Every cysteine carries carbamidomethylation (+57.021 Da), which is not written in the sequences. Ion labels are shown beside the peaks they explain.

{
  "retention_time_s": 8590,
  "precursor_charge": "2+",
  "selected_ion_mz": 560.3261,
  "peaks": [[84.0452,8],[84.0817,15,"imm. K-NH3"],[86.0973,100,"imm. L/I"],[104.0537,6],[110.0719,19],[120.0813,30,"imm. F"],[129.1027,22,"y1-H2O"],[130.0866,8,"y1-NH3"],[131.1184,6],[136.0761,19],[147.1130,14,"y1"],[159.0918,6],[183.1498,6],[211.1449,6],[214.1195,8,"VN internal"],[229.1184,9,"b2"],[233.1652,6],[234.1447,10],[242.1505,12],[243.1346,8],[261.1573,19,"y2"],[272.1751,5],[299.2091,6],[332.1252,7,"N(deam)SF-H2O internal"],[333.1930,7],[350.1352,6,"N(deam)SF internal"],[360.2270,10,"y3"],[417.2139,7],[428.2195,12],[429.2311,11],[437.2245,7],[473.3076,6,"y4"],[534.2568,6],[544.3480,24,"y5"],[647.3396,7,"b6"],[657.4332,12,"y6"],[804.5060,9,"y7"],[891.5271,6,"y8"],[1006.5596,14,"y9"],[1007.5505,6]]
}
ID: LN(deam)SFIALVNK (high)
Calculated mass: 1118.6336 Da; Mass error: +3.6 ppm; Explained intensity: 65%; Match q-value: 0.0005; From protein: Cytochrome P450 2D26 (Cyp2d26, Q8CIM7); Order not fixed by the main ion series: none

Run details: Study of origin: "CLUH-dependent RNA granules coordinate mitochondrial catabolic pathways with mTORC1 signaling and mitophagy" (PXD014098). The sample comes from Mus musculus. Experimental condition: material: primary hepatocytes; genotype: liver-specific Cluh knockout. The protease here was trypsin. Setup: Q Exactive, HCD.